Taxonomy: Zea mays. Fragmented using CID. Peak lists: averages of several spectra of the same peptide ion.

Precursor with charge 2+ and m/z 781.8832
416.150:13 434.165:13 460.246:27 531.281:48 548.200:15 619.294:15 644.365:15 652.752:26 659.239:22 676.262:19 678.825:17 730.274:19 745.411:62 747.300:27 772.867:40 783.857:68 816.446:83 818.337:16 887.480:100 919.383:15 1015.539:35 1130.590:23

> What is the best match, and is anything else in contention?
MGSSANQAATLADAVR (0.99)

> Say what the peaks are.
mz,ion
416.150,b5-H2O
434.165,b5
460.246,y4
531.281,y5
644.365,y6
659.239,b7-NH3
676.262,b7
730.274,b8-NH3
745.411,y7
747.300,b8
772.867,prec-H2O²⁺
816.446,y8
818.337,b9
887.480,y9
919.383,b10
1015.539,y10

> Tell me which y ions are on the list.
y4, y5, y6, y7, y8, y9 and y10.

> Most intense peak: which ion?
m/z 887.480 is y9: the last 9 residues (AATLADAVR), charge 1+.